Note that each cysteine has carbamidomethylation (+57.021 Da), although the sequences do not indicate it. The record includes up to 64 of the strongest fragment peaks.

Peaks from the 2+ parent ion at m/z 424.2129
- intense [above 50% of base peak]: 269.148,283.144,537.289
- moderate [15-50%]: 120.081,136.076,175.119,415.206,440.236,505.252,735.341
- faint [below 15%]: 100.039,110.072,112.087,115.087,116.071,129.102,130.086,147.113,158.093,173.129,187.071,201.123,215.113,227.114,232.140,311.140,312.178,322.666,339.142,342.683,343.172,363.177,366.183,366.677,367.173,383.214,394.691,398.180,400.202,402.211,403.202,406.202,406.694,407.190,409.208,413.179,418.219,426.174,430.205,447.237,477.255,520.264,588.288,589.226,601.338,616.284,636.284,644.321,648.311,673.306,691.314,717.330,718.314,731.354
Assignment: (ac)-GSRSWGR (0.85); or other (0.15)
Monoisotopic mass: 846.4096 Da
Precursor mass error: +1.9 ppm
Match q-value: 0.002
Stretches of unproven order: none
Fragment annotation:
b1: 100.04
R-NH3 immonium: 112.09
y1-NH3: 158.09
y1: 175.12
b2: 187.07
y2-NH3: 215.11
y2: 232.14
y5-NH3²⁺: 322.67
b3: 343.17
y6-NH3²⁺: 366.18
a4: 402.21
b4-NH3: 413.18
prec-H2O²⁺: 415.21
y3: 418.22
b4: 430.21
y4: 505.25
a5: 588.29
b5: 616.28
y5-NH3: 644.32
b6: 673.31
y6-NH3: 731.35

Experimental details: Recorded with HCD fragmentation (instrument: Orbitrap Fusion ETD). Material: synthetic peptides.